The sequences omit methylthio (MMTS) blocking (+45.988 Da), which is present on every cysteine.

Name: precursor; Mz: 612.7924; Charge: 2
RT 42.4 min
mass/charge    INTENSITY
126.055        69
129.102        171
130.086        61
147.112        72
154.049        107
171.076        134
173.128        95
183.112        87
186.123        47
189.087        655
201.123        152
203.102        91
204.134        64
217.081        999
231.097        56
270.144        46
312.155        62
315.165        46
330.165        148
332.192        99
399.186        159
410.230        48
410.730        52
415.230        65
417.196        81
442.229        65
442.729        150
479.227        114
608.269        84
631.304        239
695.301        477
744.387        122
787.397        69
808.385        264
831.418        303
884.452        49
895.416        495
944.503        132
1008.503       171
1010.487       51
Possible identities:
#1 SELSLSEM(ox)QGK (prob. 99%)
Mods: oxidation on M8
Matched intensity: 85%
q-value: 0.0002
Order not fixed by the main ion series: S1-E2
Assignments:
y1-H2O 129.102
y1-NH3 130.086
y1 147.112
internal LS-CO 173.128
internal LS-H2O 183.112
y2-H2O 186.123
a2 189.087
internal LS 201.123
y2 204.134
b2 217.081
b3-H2O 312.155
y3-NH3 315.165
b3 330.165
y3 332.192
b4-H2O 399.186
y4-CH4SO 415.230
b4 417.196
y4 479.227
y5 608.269
y6-CH4SO 631.304
y6 695.301
y7-CH4SO 744.387
y7 808.385
y8-CH4SO 831.418
y8 895.416
y9-CH4SO 944.503
y9 1008.503

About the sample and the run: Species of origin: Marchantia polymorpha. Digestion: trypsin. Fragmentation was carried out by HCD, with Orbitrap Exploris 480 as the instrument.